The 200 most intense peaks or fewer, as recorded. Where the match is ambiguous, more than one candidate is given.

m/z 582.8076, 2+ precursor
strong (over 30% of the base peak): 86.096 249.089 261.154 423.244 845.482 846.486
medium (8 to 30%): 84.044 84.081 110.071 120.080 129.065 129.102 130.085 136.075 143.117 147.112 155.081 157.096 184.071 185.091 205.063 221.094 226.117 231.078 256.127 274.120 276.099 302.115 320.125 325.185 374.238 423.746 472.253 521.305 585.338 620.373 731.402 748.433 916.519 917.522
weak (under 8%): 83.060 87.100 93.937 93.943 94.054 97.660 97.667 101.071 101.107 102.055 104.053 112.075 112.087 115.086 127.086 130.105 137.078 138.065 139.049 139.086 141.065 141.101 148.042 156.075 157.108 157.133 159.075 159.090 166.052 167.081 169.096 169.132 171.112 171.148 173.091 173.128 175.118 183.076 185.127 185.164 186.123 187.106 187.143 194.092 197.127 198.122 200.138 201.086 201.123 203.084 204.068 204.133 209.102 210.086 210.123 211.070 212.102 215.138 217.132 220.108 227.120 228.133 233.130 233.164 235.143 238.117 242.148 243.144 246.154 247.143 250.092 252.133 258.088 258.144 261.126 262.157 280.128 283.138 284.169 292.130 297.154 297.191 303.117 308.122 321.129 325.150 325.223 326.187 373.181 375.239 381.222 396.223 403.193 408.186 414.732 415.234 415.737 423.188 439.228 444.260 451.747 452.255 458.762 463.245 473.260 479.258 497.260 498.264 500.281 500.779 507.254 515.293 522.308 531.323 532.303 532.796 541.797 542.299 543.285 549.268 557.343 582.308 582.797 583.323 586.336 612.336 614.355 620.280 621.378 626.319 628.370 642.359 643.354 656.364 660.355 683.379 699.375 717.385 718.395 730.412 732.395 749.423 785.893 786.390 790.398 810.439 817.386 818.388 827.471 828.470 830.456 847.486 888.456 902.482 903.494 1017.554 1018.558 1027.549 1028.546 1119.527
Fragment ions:
ion	m/z
y1 +K	147.11
y2 +G	204.13
y3 +G	261.15
y4 +I	374.24
y5 +F	521.31
y6 +V	620.37
y7 +Q	748.43
y8 +P	845.48
y8²⁺	423.24
y9 +A	916.52
y9²⁺	458.76
b2 +M(ox)T	249.09
b3 +A	320.13
y1-H2O	129.10
y1-NH3	130.09
y2-H2O	186.12
y2-NH3	187.11
y3-H2O	243.14
y7-NH3	731.40
y8-NH3²⁺	414.73
y10-H2O²⁺	500.28
b2-CH4SO	185.09
b2-H2O	231.08
b3-CH4SO	256.13
b3-H2O	302.12
a2	221.09
a3	292.13
int. AP-CO	141.10
int. IG-CO	143.12
int. TA-H2O	155.08
int. AP	169.10
int. IG	171.11
int. TA	173.09
int. PQ-CO	198.12
int. QV-CO	200.14
int. PQ	226.12
int. QV	228.13
int. VF	247.14
int. APQ	297.15
int. PQV	325.19
int. APQV	396.22
int. PQVF	472.25
int. PQVFI	585.34
int. PQVFIG	642.36
Imm-Q-NH3	84.04
Imm-K-NH3	84.08
Imm-L/I	86.10
Imm-Q	101.07
Imm-K	101.11
Imm-M	104.05
Imm-F	120.08
Imm-L/I+i	87.10
y1-H2O+i	130.11
int. PQ+i	227.12
b2+i	250.09
y3+i	262.16
b3-H2O+i	303.12
b3+i	321.13
int. PQV+i	326.19
y4+i	375.24
y8-NH3²⁺+i	415.23
y8-NH3²⁺+2i	415.74
y8²⁺+i	423.75
int. PQVF+i	473.26
y10-H2O²⁺+i	500.78
y5+i	522.31
int. PQVFI+i	586.34
y6+i	621.38
y8+i	846.49
y8+2i	847.49
y9+i	917.52
Suggested sequence: M(ox)TAPQVFIGGK
Match probability: 99%
PTMs: oxidation on M1 | Monoisotopic mass: 1163.6009 Da | Precursor mass error: -0.2 ppm | Share of listed intensity explained: 69% | Precursor neutral mass: 1163.601 Da | Order taken from the database: M1-T2

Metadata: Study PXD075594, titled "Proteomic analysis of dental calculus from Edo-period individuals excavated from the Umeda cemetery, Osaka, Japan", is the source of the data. Sample details: organism: Homo sapiens; material: dental calculus (archaeological). Digestion of the proteins employed trypsin. Measured on Q Exactive Plus (HCD).